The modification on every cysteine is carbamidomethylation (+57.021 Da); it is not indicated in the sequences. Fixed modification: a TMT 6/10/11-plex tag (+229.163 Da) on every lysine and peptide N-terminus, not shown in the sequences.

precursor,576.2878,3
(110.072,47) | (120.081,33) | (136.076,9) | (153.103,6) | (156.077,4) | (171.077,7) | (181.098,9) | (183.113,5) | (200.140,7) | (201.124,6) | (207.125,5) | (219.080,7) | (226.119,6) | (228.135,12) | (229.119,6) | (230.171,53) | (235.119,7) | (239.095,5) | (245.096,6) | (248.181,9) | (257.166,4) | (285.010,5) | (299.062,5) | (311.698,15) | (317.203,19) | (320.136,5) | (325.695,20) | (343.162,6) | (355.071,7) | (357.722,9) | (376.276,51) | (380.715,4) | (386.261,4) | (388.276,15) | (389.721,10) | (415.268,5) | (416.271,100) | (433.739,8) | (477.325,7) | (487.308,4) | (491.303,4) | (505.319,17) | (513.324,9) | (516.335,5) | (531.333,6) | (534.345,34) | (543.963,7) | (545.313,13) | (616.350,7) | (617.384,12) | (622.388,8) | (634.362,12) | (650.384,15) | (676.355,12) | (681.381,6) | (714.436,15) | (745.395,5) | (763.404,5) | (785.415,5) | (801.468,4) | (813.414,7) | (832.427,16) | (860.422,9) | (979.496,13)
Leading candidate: SVPHFS[+79.9663]EEEK (prob. 99%)
Theoretical neutral mass: 1725.8381 Da | Mass error: +2.0 ppm | Bonds covered: 8 of 9 | Protein: Neuroendocrine protein 7B2 (Scg5, P12961) | Location: 200-209 | Organism: Mus musculus
Peak annotations:
(110.072,47) imm. H | (120.081,33) imm. F | (136.076,9) none | (153.103,6) none | (156.077,4) none | (171.077,7) none | (181.098,9) none | (183.113,5) none | (200.140,7) none | (201.124,6) none | (207.125,5) internal-PH-CO | (219.080,7) none | (226.119,6) none | (228.135,12) none | (229.119,6) none | (230.171,53) tag ion | (235.119,7) internal-PH | (239.095,5) none | (245.096,6) none | (248.181,9) none | (257.166,4) none | (285.010,5) none | (299.062,5) none | (311.698,15) none | (317.203,19) b1 | (320.136,5) none | (325.695,20) b4++ | (343.162,6) none | (355.071,7) none | (357.722,9) none | (376.276,51) y1 | (380.715,4) none | (386.261,4) none | (388.276,15) a2 | (389.721,10) none | (415.268,5) none | (416.271,100) b2 | (433.739,8) b6-H3PO4++ | (477.325,7) none | (487.308,4) y2-H2O | (491.303,4) none | (505.319,17) y2 | (513.324,9) b3 | (516.335,5) none | (531.333,6) none | (534.345,34) none | (543.963,7) none | (545.313,13) none | (616.350,7) y3-H2O | (617.384,12) none | (622.388,8) a4 | (634.362,12) y3 | (650.384,15) b4 | (676.355,12) none | (681.381,6) none | (714.436,15) none | (745.395,5) y4-H2O | (763.404,5) y4 | (785.415,5) none | (801.468,4) none | (813.414,7) none | (832.427,16) y5-H3PO4 | (860.422,9) none | (979.496,13) y6-H3PO4

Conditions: The material is from Mus musculus. Conditions of this sample: strain: C57BL/6J; material: pancreatic islets.